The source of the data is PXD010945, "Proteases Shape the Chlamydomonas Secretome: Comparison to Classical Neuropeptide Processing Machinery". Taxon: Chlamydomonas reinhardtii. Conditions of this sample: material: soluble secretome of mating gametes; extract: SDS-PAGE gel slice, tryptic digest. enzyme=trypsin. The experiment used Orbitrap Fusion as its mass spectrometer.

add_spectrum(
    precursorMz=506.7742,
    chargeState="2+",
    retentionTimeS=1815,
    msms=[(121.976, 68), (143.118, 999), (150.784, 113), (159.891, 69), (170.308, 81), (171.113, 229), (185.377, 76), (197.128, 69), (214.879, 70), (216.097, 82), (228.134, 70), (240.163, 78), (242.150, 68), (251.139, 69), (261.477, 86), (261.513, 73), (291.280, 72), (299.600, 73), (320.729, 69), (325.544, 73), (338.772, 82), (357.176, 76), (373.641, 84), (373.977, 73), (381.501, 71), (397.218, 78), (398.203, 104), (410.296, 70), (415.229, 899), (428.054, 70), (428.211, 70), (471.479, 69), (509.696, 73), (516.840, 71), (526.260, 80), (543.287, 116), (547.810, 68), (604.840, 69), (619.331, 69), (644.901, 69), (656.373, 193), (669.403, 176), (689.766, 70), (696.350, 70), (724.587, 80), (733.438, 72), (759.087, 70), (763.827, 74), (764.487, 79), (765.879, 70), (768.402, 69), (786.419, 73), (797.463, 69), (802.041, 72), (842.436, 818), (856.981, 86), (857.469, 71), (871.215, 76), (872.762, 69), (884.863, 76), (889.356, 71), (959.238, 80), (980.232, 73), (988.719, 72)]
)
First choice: AVGELQPNGK
Probability correct: 0.99
Error: -1.0 ppm
Explained intensity: 49%
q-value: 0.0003
Protein: Uncharacterized protein (CHLRE_06g258700v5, A0A2K3DMK8)
Taxon: Chlamydomonas reinhardtii
Neutral mass: 1011.534 Da
Fragment annotation:
143.118	a2
415.229	y4
842.436	y8
171.113	b2
656.373	y6
543.287	y5
398.203	y4-NH3
526.260	y5-NH3
397.218	y4-H2O
357.176	b4
428.211	internal GELQ
228.134	b3
242.150	internal LQ